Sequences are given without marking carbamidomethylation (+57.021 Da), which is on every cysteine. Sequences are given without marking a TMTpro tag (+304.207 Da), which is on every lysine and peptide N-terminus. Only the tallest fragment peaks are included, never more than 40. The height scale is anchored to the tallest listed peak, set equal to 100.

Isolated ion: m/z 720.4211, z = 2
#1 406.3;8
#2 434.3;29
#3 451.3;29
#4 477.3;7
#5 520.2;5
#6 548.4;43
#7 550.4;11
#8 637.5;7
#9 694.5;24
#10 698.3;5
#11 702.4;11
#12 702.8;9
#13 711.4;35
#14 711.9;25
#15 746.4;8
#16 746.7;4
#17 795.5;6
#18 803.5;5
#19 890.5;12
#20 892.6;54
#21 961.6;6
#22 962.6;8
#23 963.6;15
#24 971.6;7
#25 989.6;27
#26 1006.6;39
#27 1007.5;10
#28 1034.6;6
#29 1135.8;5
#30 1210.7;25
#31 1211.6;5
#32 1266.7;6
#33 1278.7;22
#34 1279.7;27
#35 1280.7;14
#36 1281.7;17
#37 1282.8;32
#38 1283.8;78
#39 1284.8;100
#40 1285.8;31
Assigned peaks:
451.3  y1
550.4  y2
637.5  y3
694.5  y4
795.5  y5
892.6  y6
1006.6  y7
434.3  b1
548.4  b2
746.4  b4
803.5  b5
890.5  b6
989.6  b7
971.6  b7-H2O
406.3  a1
520.2  a2
961.6  a7
711.4  prec-H2O(2+)
1007.5  y7 13C
Ranked matches:
  ENPTGSVK - near certain, 99%
Formula: C50[13C]14H108N12[15N]4O20
Precursor error: -0.0 ppm
Order taken from the database: none

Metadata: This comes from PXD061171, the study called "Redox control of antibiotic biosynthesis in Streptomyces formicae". The sample was taken from Streptomyces formicae. Conditions of this sample: material: whole-cell biomass; medium: SFM agar; time: 5 days growth. Enzyme: trypsin. How were the spectra acquired? On Orbitrap Eclipse, using CID. Fragments were measured at unit resolution, so match them within 0.5 m/z.